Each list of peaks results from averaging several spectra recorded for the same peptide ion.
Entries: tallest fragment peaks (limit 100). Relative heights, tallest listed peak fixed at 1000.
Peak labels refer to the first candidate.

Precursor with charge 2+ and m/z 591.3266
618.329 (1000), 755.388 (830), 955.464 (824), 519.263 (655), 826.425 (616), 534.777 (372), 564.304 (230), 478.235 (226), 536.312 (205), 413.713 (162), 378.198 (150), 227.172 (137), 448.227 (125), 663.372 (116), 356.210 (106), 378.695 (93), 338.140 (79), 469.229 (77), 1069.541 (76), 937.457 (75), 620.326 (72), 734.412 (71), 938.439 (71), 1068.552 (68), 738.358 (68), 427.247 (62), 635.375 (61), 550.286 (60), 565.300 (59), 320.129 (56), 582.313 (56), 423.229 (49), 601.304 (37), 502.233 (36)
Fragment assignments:
448.227	y3
519.263	y4
618.329	y5
755.388	y6
378.198	y6++
826.425	y7
413.713	y7++
955.464	y8
478.235	y8++
1068.552	y9
534.777	y9++
227.172	b2
356.210	b3
427.247	b4
564.304	b5
663.372	b6
734.412	b7
502.233	y4-NH3
601.304	y5-NH3
738.358	y6-NH3
937.457	y8-H2O
938.439	y8-NH3
469.229	y8-H2O++
536.312	a5
635.375	a6
582.313	prec-H2O++
320.129	EAH-H2O internal
338.140	EAH internal
378.695	y6++ isotope
565.300	b5 isotope
1069.541	y9 isotope
Match: LLEAHVAC[Carbamidomethyl]LR - almost certain, 99%
Modifications: carbamidomethylation on C8
Theoretical neutral mass: 1180.6387 Da
Residues the ladder does not order: C8-R10

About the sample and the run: This one is from Zea mays. Precursor fragmentation: CID.